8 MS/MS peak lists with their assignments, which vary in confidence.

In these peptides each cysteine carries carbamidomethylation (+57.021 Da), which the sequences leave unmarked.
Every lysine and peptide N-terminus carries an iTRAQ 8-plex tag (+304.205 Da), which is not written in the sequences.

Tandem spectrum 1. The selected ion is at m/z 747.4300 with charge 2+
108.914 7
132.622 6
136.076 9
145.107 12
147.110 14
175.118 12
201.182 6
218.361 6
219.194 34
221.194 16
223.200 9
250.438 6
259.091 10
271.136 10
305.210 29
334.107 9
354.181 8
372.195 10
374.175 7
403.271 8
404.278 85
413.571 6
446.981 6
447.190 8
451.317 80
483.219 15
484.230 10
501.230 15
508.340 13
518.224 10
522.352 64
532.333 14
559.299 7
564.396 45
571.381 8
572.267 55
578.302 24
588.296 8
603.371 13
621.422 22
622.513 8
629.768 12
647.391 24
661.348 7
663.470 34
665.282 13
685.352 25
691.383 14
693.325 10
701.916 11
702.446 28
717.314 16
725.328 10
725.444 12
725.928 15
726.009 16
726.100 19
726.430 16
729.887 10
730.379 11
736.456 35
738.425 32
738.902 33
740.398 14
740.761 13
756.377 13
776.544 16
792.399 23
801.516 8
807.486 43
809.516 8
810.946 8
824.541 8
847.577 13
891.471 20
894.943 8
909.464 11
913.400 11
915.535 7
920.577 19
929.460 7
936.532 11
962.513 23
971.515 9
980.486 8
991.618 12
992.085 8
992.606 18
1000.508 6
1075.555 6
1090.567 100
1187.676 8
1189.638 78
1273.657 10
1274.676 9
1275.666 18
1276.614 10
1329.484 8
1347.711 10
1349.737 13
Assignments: 175.118 = y1 +R, 693.325 = y6, 792.399 = y7 +V, 891.471 = y8 +V, 962.513 = y9 +A, 1090.567 = y10 +Q, 404.278 = b1 +V, 532.333 = b2 +Q, 603.371 = b3 +A, 702.446 = b4 +V, 801.516 = b5 +V, 588.296 = y5-H2O, 738.425 = parent-H2O++, 738.902 = parent-NH3++, 305.210 = tag ion
Rank 1: VQAVVSCLASR (60%)

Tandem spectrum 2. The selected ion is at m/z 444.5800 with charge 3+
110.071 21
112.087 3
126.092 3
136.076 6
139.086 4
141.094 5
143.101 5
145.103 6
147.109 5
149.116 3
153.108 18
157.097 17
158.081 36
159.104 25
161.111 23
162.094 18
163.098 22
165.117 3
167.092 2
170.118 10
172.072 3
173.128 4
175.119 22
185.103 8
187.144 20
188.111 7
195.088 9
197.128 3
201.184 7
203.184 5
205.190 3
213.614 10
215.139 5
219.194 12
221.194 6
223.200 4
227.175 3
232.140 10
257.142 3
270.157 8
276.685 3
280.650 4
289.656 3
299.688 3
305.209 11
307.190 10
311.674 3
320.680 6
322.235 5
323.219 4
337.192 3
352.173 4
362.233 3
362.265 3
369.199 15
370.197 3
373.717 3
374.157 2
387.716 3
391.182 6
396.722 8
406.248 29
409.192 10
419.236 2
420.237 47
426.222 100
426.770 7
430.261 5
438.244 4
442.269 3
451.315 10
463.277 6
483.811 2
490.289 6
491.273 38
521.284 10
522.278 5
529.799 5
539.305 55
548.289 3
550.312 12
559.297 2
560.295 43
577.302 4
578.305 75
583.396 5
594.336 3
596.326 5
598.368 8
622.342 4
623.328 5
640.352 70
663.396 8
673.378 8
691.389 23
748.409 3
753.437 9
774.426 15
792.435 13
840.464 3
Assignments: 175.119 = y1 +R, 420.237 = b1 +D, 491.273 = b2 +A, 578.305 = b3 +S, 691.389 = b4 +L, 623.328 = y6-H2O, 369.199 = y7-NH3++, 560.295 = b3-H2O, 673.378 = b4-H2O, 463.277 = a2, 550.312 = a3, 663.396 = a4, 112.087 = R-NH3 immonium, 305.209 = tag ion
Rank 1: DASLSAPPNR (30%)

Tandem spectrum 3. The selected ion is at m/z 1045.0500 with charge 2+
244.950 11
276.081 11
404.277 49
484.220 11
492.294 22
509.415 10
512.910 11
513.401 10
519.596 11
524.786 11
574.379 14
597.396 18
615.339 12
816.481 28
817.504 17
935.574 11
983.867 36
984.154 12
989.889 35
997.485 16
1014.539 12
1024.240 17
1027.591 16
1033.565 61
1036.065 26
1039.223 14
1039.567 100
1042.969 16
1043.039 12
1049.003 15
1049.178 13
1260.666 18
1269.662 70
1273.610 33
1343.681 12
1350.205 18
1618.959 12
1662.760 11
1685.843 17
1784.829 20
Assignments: none
Rank 1: no reliable match

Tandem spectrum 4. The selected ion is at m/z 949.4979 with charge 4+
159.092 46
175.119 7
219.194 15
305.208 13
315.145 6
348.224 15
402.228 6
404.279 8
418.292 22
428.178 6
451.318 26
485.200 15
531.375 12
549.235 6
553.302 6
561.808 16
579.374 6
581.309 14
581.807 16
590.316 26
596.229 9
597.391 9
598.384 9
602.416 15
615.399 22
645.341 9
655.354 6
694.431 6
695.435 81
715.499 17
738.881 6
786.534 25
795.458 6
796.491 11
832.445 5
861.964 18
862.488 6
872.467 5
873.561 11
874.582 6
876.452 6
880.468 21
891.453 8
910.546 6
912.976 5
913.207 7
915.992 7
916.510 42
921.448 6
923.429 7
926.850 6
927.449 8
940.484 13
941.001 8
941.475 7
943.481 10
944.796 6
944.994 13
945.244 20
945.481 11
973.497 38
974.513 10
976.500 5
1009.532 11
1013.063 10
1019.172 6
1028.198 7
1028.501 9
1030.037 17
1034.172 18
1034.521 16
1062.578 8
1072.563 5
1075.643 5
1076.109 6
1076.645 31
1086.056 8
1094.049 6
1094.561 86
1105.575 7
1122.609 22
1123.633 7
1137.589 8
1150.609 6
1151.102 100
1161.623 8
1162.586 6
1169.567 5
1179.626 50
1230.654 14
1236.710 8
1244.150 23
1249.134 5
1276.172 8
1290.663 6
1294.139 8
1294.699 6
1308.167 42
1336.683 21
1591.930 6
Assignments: none
Rank 1: no peptide assigned

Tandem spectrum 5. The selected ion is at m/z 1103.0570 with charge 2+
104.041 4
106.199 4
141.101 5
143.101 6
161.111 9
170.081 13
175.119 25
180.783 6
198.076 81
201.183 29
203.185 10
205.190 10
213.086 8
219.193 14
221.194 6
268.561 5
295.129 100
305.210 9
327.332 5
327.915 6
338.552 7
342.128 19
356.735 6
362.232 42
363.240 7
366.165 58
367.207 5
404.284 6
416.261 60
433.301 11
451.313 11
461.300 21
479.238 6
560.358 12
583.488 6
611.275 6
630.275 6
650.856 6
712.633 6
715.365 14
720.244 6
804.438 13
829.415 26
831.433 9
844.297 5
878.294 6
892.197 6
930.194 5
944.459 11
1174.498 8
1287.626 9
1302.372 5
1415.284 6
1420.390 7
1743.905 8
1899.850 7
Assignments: none
Rank 1: no peptide assigned

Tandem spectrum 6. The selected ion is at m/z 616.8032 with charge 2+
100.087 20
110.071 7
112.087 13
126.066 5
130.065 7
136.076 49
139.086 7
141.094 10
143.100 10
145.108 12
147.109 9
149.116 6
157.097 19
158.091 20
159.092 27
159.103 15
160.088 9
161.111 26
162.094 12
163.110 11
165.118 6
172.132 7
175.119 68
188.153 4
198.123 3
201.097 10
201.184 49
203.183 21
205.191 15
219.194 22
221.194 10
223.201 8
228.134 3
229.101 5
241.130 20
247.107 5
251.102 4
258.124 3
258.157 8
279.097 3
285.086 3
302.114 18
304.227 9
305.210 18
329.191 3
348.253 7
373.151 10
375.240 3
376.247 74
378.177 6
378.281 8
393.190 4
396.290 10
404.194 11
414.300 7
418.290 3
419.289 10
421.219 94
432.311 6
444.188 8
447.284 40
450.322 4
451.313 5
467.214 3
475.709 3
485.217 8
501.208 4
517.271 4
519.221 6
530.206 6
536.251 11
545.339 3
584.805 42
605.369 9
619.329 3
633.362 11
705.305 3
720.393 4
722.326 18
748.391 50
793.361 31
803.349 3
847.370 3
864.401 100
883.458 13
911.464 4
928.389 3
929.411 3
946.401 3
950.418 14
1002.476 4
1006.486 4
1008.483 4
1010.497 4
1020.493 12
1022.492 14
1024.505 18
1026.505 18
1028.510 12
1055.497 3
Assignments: 175.119 = y1 +R, 485.217 = y3 +YM[+15.9949], 376.247 = b1 +A, 447.284 = b2 +A, 633.362 = b3 +W, 748.391 = b4 +D, 911.464 = b5 +Y, 158.091 = y1-NH3, 258.157 = y2-CH4SO, 421.219 = y3-CH4SO, 722.326 = y5-CH4SO, 793.361 = y6-CH4SO, 348.253 = a1, 419.289 = a2, 605.369 = a3, 720.393 = a4, 883.458 = a5, 584.805 = parent-CH4SO++, 373.151 = int(AWD), 112.087 = R-NH3 immonium, 136.076 = Y immonium, 159.092 = W immonium, 305.210 = tag ion
Rank 1: AAWDYM[+15.9949]R (70%)

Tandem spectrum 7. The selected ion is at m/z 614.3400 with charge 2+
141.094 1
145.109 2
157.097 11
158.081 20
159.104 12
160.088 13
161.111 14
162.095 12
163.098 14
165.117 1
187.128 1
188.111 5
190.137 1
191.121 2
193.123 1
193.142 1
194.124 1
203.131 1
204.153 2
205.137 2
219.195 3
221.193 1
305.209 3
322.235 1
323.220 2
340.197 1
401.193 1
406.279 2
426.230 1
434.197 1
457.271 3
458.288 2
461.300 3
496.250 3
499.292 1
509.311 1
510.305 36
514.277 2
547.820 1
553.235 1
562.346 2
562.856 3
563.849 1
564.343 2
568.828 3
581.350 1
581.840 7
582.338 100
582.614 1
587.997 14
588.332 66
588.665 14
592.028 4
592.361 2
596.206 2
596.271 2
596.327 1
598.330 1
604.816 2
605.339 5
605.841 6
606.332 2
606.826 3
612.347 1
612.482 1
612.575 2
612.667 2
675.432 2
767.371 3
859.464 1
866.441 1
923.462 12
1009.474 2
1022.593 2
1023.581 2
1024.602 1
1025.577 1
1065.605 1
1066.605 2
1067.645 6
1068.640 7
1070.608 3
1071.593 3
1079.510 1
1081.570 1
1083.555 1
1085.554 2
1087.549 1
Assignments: none
Rank 1: no reliable match

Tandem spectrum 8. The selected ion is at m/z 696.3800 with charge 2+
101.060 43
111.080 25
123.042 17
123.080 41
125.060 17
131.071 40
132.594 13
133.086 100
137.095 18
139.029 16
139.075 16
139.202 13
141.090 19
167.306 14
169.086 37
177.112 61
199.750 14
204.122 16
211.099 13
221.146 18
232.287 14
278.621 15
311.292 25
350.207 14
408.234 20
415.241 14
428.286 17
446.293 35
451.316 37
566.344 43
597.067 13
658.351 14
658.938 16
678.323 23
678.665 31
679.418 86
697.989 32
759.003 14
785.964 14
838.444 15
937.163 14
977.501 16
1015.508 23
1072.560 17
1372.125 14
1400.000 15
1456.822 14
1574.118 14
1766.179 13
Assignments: none
Rank 1: no reliable match

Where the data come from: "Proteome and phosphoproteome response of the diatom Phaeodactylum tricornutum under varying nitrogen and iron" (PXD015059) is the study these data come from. Sample organism: Phaeodactylum tricornutum. The diatom Phaeodactylum tricornutum was grown under varying iron levels over a diel cycle, or under short-term nitrogen changes with different nitrogen sources. The proteome and phosphoproteome were profiled with iTRAQ labelling to find phosphorylation changes tied to nutrient status. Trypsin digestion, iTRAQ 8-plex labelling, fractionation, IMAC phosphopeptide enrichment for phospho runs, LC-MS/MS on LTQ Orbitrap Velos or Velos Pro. Enzymatic digestion was performed using trypsin. Acquisition instrument: LTQ Orbitrap Velos.